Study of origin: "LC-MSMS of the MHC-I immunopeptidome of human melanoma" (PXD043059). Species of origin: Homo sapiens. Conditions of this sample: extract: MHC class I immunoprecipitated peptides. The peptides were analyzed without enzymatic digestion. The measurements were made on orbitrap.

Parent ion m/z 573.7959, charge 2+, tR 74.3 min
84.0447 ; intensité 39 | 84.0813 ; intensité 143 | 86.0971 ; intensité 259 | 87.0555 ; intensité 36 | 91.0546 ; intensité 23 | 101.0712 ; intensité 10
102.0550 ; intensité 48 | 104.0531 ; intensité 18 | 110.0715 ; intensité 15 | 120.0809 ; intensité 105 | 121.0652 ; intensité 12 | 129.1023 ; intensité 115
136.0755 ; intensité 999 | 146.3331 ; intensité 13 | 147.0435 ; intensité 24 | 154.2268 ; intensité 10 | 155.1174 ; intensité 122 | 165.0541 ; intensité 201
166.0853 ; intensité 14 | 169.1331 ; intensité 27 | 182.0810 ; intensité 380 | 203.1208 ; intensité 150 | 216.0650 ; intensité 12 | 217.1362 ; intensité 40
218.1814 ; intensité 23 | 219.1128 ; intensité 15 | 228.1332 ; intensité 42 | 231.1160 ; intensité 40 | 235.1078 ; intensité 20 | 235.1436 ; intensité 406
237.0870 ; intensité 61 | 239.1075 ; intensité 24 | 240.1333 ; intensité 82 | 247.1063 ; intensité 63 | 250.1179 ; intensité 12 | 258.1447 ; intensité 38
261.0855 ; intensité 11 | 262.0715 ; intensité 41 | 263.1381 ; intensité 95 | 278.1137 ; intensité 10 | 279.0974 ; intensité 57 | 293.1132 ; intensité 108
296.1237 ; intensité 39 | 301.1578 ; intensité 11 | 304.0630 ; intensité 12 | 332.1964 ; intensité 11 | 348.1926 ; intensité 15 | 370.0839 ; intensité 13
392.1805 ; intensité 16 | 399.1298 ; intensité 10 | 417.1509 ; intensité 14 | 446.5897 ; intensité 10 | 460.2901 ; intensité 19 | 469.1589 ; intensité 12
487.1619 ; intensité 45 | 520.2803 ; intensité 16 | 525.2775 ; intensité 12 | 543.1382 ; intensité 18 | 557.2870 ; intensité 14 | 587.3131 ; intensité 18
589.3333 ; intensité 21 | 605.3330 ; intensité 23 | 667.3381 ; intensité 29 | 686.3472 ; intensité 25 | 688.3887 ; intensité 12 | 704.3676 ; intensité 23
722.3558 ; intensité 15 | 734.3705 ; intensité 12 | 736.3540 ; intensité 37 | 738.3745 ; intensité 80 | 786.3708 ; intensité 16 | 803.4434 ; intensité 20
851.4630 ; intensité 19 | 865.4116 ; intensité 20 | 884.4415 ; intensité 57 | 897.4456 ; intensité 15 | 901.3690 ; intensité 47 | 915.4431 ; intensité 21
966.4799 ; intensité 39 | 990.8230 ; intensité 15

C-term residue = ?
Residue: tyrosine (Y).

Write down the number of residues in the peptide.
Number of residues: 9.

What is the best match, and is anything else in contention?
YVEKFALNY
Certainty: almost certain

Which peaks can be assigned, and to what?
m/z 84.0447: imm. E-H2O
m/z 84.0813: imm. K-NH3
m/z 86.0971: imm. L/I
m/z 87.0555: imm. N
m/z 102.0550: imm. E
m/z 120.0809: imm. F
m/z 136.0755: imm. Y
m/z 182.0810: y1+
m/z 219.1128: FA internal
m/z 228.1332: LN internal
m/z 235.1436: a2+
m/z 240.1333: EK-H2O internal
m/z 258.1447: EK internal
m/z 263.1381: b2+
m/z 278.1137: y2-H2O+
m/z 279.0974: y2-NH3+
m/z 296.1237: y2+
m/z 332.1964: FAL internal
m/z 392.1805: b3+
m/z 460.2901: KFAL internal
m/z 520.2803: b4+
m/z 667.3381: b5+
m/z 738.3745: b6+
m/z 851.4630: b7+
m/z 884.4415: y7+
m/z 966.4799: y8-NH3+

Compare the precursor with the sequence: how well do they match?
Taking 573.7951 as the calculated m/z, the error equals +1.3 ppm.

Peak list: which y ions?
y1, y2 and y7.

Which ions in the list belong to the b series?
b2, b3, b4, b5, b6 and b7.